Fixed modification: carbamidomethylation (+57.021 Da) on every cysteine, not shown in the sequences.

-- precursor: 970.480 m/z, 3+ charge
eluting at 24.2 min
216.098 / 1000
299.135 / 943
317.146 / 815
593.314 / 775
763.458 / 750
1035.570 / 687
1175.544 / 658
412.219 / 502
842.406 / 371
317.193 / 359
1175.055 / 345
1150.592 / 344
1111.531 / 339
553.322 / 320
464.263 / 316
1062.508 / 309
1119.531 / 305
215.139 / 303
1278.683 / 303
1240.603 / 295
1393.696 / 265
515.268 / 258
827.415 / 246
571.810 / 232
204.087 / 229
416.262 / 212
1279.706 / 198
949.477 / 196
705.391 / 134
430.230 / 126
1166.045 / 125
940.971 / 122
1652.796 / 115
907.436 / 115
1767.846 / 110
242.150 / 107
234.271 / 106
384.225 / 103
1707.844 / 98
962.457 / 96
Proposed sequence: SQTLIQNGGEIDCVDKDGNTPLHVAAR with an M+1 precursor
Probability correct: 0.90
Modified residues: only the fixed ones; Formula: C120H198N38O44S; Theoretical neutral mass: 2907.4145 Da; Intensity explained: 60%; Stretches of unproven order: S1-Q2, I5-Q6, G8-E10, D12-D15, G18-T20, P21-L22, A25-R27
Ion assignments: y3+ 317.193; y4+ 416.262; y5+ 553.322; y7+ 763.458; y10+ 1035.570; y11+ 1150.592; y12+ 1278.683; y16+ 1767.846; y17++ 940.971; y20++ 1062.508; y21++ 1119.531; b2+ 216.098; b3+ 317.146; b4+ 430.230; y22-NH3++ 1175.055; b3-H2O+ 299.135; b4-H2O+ 412.219; int TL 215.139; int IQ 242.150

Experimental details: Origin (species): Homo sapiens. Experimental condition: material: lung tissue; clinical group: lung squamous cell carcinoma tumor; method: label-free LC-MS/MS, Q Exactive, basic reversed-phase fractionation; fraction: bRPLC fraction 12. Digestion protease: trypsin. The peptide ions were fragmented by HCD.